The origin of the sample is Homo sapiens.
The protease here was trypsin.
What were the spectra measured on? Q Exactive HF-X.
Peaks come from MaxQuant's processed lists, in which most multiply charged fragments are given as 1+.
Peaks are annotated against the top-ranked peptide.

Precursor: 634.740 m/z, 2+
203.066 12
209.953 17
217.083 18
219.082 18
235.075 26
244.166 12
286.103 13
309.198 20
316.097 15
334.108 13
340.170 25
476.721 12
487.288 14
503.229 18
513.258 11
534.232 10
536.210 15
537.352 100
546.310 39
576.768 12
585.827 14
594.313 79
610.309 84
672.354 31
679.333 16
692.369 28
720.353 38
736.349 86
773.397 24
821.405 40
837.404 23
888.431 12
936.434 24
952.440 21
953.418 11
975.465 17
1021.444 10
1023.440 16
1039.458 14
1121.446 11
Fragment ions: 309.20 -> y2 | 513.26 -> y4 | 610.31 -> y5 | 219.08 -> b2 | 334.11 -> b3 | 546.31 -> y5-CH4SO | 679.33 -> y6-H3PO4 | 340.17 -> y6-H3PO4^2 | 736.35 -> y7-H3PO4 | 837.40 -> y8-H3PO4 | 952.44 -> y9-H3PO4 | 476.72 -> y9-H3PO4^2 | 1039.46 -> y10-H3PO4 | 316.10 -> b3-H2O
Sequence: MSDTGS(ph)PGM(ox)QR(+6) (0.99)
Intensity explained: 39%; Backbone bonds with an ion: 5 of 10; Measured neutral mass: 1267.465 Da; Residues the ladder does not order: M1-S2, T4-S6, G8-M9, Q10-R11